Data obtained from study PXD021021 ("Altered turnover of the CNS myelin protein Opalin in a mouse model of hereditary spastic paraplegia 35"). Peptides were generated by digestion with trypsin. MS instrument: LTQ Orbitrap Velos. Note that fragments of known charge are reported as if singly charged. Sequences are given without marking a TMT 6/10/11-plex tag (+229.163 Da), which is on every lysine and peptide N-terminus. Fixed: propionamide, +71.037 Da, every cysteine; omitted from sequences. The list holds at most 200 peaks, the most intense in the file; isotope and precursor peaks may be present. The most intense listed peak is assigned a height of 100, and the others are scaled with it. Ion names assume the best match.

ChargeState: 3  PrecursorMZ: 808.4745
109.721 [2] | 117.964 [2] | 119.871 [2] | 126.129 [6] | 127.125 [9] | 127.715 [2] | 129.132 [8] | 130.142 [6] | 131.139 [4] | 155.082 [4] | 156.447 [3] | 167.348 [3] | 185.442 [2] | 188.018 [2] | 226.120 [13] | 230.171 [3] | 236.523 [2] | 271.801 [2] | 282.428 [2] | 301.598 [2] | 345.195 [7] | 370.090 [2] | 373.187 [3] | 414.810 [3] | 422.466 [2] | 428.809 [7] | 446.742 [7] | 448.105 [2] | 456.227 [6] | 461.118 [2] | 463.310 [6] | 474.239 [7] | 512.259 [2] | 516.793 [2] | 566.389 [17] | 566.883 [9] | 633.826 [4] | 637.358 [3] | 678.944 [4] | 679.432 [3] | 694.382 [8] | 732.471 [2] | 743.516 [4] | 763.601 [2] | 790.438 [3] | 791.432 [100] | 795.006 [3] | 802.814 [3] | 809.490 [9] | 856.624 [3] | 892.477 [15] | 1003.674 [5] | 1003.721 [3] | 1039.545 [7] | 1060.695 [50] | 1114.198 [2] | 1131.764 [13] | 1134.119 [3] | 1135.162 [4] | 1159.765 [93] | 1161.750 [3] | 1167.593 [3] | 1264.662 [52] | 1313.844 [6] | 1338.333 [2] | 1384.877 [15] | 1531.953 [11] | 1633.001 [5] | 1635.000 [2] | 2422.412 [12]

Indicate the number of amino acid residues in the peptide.
The peptide is 17 residues long.

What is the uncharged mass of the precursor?
It is 2422.402 Da, since (m/z − 1.00728) × 3 gives that value.

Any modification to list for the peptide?
No reportable modification.

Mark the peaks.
{"463.310": "y2 +SK", "637.358": "y3 +C", "694.382": "y4 +G", "791.432": "y5 +P", "892.477": "y6 +T", "446.742": "y6^2", "1039.545": "y7 +F", "1167.593": "y9 +GA", "1264.662": "y10 +P", "743.516": "b3 +KGV", "428.809": "b4^2 +L", "1003.674": "b5 +F", "1060.695": "b6 +G", "1159.765": "b7 +V", "1313.844": "b9 +PG", "1384.877": "b10 +A", "1531.953": "b11 +F", "1633.001": "b12 +T", "1131.764": "a7", "802.814": "prec-17^3", "155.082": "internal-PG", "226.120": "internal-PGA", "373.187": "internal-PGAF", "474.239": "internal-PGAFT", "230.171": "cleaved tag", "126.129": "reporter ion", "127.125": "reporter ion", "129.132": "reporter ion", "130.142": "reporter ion", "131.139": "reporter ion"}

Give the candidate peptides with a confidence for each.
KGVLFGVPGAFTPGCSK, 0.99